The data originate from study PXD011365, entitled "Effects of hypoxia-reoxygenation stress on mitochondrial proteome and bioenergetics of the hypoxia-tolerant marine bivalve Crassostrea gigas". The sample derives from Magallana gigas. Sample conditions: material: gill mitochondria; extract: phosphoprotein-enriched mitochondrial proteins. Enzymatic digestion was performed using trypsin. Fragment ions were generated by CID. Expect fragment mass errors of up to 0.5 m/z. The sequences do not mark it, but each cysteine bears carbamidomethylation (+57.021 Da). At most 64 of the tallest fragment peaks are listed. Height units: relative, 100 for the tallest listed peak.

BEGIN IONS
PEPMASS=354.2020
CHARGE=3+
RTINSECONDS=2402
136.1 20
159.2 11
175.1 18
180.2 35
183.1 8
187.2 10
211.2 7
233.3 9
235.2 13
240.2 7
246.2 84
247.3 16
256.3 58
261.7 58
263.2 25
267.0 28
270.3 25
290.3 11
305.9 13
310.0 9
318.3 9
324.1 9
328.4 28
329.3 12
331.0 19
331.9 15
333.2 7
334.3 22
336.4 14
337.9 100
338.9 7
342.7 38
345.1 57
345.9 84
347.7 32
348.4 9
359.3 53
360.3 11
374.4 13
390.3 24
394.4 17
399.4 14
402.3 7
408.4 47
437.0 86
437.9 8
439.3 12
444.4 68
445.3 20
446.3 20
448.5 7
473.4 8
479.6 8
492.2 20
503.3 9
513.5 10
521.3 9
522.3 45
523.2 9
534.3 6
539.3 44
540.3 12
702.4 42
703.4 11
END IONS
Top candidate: DGRPLYIAR (99%)
Mods: none
Calculated mass: 1059.5825 Da
Explained intensity: 36%
Cleavages seen: 6 of 8
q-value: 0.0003
Precursor neutral mass: 1059.584 Da
Stretches of unproven order: G2-P4
Interpreted peaks: 136.1 imm(Y), 175.1 y1, 180.2 y3++, 246.2 y2, 261.7 y4++, 270.3 b5++, 318.3 y5++, 348.4 precursor-H2O+++, 359.3 y3, 360.3 y3 M+1, 399.4 b7-H2O++, 408.4 b7++, 473.4 y8++, 521.3 b5-H2O, 522.3 y4, 523.2 y4 M+1, 539.3 b5, 540.3 b5 M+1, 702.4 b6, 703.4 b6 M+1